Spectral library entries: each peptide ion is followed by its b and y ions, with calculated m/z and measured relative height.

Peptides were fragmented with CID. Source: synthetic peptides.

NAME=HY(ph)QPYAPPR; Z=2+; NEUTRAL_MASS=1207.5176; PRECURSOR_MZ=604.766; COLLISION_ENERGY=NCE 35
#mass,Relative intensity %,annotation
1071.466,33,y8
1034.413,1,b8
937.360,2,b7
840.308,100,b6
828.436,57,y7
769.271,22,b5
700.378,61,y6
509.154,14,b3
440.262,34,y4
381.096,44,b2
369.224,98,y3
350.692,8,y6^2+
272.172,3,y2
175.119,3,y1

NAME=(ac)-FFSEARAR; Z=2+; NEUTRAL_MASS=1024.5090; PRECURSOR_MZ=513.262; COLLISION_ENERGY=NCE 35
#mass,Relative intensity %,annotation
851.405,44,b7
836.437,9,y7
780.367,39,b6
689.369,38,y6
624.266,3,b5
602.337,16,y5
553.229,3,b4
473.294,36,y4
424.187,10,b3
418.722,100,y7^2+
402.257,7,y3
345.188,19,y6^2+
337.155,41,b2
301.672,7,y5^2+
246.156,26,y2
237.151,91,y4^2+
175.119,35,y1

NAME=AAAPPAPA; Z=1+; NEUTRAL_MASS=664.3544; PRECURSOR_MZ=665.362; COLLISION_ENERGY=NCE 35
#mass,Relative intensity %,annotation
594.325,3,y7
576.314,11,b7
523.287,40,y6
479.261,63,b6
452.250,100,y5
408.224,45,b5
355.198,3,y4
311.171,3,b4
258.145,3,y3

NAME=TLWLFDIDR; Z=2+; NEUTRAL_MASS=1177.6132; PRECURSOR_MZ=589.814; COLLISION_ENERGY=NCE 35
#mass,Relative intensity %,annotation
1004.509,2,b8
964.489,100,y7
889.482,3,b7
778.409,56,y6
776.398,4,b6
665.325,84,y5
661.371,8,b5
539.290,5,y8^2+
518.257,28,y4
514.302,34,b4
482.748,57,y7^2+
403.230,8,y3
401.218,37,b3
290.146,5,y2
215.139,20,b2
175.119,3,y1